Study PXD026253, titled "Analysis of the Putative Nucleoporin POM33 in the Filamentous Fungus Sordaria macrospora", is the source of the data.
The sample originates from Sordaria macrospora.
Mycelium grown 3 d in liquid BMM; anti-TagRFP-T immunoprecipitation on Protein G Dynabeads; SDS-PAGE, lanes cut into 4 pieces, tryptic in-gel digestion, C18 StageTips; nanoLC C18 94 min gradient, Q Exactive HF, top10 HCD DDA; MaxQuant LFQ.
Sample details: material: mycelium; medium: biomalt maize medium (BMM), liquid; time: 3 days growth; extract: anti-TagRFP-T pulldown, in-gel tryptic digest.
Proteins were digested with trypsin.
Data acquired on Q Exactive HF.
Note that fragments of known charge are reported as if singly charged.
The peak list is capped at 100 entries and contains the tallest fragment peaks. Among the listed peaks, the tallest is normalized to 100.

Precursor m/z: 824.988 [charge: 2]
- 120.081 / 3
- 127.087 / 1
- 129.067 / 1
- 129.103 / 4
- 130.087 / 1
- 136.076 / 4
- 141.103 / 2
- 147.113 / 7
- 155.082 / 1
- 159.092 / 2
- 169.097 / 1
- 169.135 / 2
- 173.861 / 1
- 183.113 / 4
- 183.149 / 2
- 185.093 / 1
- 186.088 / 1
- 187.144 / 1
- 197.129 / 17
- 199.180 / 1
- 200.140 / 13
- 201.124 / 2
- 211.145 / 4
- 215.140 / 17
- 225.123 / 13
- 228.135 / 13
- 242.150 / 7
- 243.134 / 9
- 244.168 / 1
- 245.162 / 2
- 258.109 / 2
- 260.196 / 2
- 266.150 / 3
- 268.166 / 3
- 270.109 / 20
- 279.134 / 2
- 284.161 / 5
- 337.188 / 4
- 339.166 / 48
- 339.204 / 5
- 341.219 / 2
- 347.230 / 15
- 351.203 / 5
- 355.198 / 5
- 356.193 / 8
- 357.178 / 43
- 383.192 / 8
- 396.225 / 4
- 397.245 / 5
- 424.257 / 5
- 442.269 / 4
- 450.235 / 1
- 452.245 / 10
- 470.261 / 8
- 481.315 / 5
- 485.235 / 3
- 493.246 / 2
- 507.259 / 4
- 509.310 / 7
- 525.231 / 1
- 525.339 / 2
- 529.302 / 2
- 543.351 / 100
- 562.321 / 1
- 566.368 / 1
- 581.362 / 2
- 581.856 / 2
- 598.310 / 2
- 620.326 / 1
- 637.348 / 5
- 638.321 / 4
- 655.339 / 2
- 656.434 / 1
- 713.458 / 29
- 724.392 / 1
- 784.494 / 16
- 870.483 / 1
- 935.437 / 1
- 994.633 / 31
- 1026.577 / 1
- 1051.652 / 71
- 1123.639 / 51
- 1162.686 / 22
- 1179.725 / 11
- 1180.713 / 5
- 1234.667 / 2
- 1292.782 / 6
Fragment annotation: [(147.113, "y1 +K"), (260.196, "y2 +L"), (347.230, "y3 +S"), (543.351, "y5 +PV"), (656.434, "y6 +I"), (713.458, "y7 +G"), (784.494, "y8 +A"), (994.633, "y10 +PL"), (1051.652, "y11 +G"), (243.134, "b2 +EI"), (357.178, "b3 +N"), (470.261, "b4 +L"), (655.339, "b6 +QG"), (129.103, "y1-H2O"), (130.087, "y1-NH3"), (525.339, "y5-H2O"), (1162.686, "y12-NH3"), (225.123, "b2-H2O"), (339.166, "b3-H2O"), (638.321, "b6-NH3"), (215.140, "a2"), (442.269, "a4"), (127.087, "int. GP-CO"), (129.067, "int. AG"), (155.082, "int. GP"), (169.135, "int. PV-CO"), (183.113, "int. SL-H2O"), (183.149, "int. PL-CO"), (186.088, "int. QG"), (197.129, "int. PV"), (200.140, "int. IN-CO"), (201.124, "int. SL"), (211.145, "int. PL"), (228.135, "int. IN"), (242.150, "int. LQ"), (266.150, "int. PVS-H2O"), (268.166, "int. GPL"), (284.161, "int. PVS"), (339.204, "int. GPLA"), (341.219, "int. INL"), (356.193, "int. NLQ"), (396.225, "int. LQGP"), (397.245, "int. IPVS")]
Sequences that fit:
- EINLQGPLAGIPVSLK, 0.99
Modified residues: none | Backbone bonds with an ion: 12 of 15 | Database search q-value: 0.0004 | Protein: amidase (SMACR_01628, A0A8S8ZWM5) | Location: 100-115 | Taxon: Sordaria macrospora | Stretches of unproven order: E1-I2, P7-L8, P12-V13